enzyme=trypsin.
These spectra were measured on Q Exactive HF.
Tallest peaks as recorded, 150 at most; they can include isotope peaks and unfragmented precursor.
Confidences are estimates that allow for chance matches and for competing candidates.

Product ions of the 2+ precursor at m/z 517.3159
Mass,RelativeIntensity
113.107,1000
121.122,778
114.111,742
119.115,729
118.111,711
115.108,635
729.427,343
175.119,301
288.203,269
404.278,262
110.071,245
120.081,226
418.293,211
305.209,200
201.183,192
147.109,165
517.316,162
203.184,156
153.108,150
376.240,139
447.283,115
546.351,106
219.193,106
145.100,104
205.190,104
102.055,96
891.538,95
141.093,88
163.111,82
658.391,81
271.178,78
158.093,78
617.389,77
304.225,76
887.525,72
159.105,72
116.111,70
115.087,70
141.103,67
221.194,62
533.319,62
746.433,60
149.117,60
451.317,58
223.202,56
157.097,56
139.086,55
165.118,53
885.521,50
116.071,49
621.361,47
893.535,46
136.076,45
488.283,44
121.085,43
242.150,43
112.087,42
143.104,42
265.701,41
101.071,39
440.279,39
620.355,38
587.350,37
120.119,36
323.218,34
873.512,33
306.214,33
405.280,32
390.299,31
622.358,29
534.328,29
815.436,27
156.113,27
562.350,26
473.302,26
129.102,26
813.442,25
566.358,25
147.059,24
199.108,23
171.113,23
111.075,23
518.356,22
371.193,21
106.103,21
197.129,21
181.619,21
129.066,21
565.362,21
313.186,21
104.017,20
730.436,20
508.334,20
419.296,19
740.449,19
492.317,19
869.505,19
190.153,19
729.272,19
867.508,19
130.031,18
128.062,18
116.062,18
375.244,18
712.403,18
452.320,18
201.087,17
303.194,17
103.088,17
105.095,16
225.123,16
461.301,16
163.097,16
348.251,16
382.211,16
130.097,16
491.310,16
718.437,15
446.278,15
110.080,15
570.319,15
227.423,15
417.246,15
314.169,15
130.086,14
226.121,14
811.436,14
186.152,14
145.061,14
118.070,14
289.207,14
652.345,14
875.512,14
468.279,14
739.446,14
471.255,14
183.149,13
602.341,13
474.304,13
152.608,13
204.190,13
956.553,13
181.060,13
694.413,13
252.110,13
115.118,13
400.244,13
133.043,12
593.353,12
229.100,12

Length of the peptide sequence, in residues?
Its length is 7 residues.

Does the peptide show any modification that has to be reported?
Yes, it bears an iTRAQ 8-plex tag on the N-terminus.

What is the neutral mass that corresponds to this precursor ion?
The expression (m/z − 1.00728) × 2 evaluates to 1032.617 Da.

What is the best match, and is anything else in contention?
[iTRAQ8plex]-AAVAELR
Reliability: 95%

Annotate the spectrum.
- E immonium, 102.055
- R-17 immonium, 112.087
- reporter ion, 113.107
- reporter ion, 114.111
- reporter ion, 115.108
- reporter ion, 115.118
- reporter ion, 116.111
- reporter ion, 118.111
- reporter ion, 119.115
- reporter ion, 120.119
- reporter ion, 121.122
- y1-17, 158.093
- y1, 175.119
- internal-AVA, 242.150
- y2-17, 271.178
- y2, 288.203
- y2 13C, 289.207
- internal-AEL, 314.169
- a1, 348.251
- internal-AVAE, 371.193
- y3, 417.246
- b2, 447.283
- y4-17, 471.255
- y4, 488.283
- p^2, 517.316
- b3, 546.351
- y5-17, 570.319
- y5, 587.350
- b4, 617.389
- y6, 658.391
- a5, 718.437
- b5, 746.433

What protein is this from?
Threonylcarbamoyl-AMP synthase (A0A8C2SAM8), residues 280 to 286; number of other genes with the same peptide: 3.

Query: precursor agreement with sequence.
Referenced to the computed m/z of 517.3190, the error is -6.0 ppm.

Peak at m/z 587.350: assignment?
The annotation at m/z 587.350 is y5, which stands for the last 5 residues (VAELR), charge 1+.